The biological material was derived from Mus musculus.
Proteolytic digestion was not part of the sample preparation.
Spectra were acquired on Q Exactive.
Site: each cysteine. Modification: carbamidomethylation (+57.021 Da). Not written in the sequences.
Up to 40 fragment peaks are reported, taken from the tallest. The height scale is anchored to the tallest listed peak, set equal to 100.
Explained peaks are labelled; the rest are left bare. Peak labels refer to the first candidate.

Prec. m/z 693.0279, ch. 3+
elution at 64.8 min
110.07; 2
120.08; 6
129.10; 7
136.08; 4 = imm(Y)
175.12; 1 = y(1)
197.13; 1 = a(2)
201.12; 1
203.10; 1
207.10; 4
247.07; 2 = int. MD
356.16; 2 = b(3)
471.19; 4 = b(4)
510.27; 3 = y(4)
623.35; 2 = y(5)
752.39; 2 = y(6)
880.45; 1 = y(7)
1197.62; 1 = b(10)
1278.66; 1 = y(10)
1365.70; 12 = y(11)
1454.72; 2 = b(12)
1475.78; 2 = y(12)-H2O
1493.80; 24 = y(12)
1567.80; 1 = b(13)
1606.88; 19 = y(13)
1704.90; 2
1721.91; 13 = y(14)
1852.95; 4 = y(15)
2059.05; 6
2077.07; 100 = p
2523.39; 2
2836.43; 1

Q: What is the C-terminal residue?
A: Arginine (R).

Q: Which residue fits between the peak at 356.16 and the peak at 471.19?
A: The residue mass of aspartate (D) is 115.03, which matches the gap of 115.03.

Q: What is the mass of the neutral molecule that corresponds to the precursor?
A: 2076.062 Da, from (m/z − 1.00728) × 3.

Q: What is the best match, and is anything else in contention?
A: [Gln->pyro-Glu]-QLMDIKSRLEQEIATYR
Reliability: almost certain
Close rivals: n/a

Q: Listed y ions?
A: y1, y4, y5, y6, y7, y10, y11, y12, y13, y14 and y15.